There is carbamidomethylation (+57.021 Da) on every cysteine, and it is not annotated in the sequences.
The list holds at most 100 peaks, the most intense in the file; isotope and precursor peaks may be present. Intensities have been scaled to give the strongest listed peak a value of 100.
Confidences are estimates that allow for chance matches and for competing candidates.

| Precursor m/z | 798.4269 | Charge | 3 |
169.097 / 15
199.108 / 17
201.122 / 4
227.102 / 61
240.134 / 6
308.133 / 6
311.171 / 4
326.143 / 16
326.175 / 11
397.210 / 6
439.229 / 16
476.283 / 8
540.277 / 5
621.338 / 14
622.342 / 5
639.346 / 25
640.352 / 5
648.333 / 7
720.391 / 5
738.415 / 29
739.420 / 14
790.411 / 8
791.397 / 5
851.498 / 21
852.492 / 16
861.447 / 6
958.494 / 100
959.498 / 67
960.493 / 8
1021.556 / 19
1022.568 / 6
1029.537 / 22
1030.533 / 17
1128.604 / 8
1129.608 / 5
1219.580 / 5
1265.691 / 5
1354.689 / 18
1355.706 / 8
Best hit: TSHITVVLSTPEVAPAAAGDSNKK
ID confidence: near certain
Formula: C103H173N29O36 | Calculated mass: 2392.2598 Da | Error: -0.4 ppm | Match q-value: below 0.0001 | Stretches of unproven order: T1-H3, S9-T10, P11-E12, G19-D20, S21-K24
Identified fragments:
| m/z | ion |
|---|---|
| 169.097 | AP internal |
| 199.108 | TP internal |
| 201.122 | TV internal |
| 227.102 | PE internal |
| 240.134 | APA internal |
| 308.133 | b3-18 |
| 311.171 | b6-18(2+) |
| 326.143 | b3 |
| 397.210 | PEVA internal |
| 439.229 | b4 |
| 476.283 | y4 |
| 540.277 | b5 |
| 621.338 | b6-18 |
| 622.342 | b6-18 iso1 |
| 639.346 | b6 |
| 640.352 | b6 iso1 |
| 648.333 | y6 |
| 720.391 | b7-18 |
| 738.415 | b7 |
| 739.420 | b7 iso1 |
| 790.411 | y8 |
| 851.498 | b8 |
| 861.447 | y9 |
| 958.494 | y10 |
| 959.498 | y10 iso1 |
| 960.493 | y10 iso2 |
| 1021.556 | b10-18 |
| 1022.568 | b10-18 iso1 |
| 1029.537 | y11 |
| 1030.533 | y11 iso1 |
| 1128.604 | y12 |
| 1129.608 | y12 iso1 |
| 1265.691 | b12 |
| 1354.689 | y14 |

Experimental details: Species of origin: Microbacterium sp. Sample conditions: strain: HG3. The proteins were cleaved with trypsin. What were the spectra measured on? Q Exactive HF.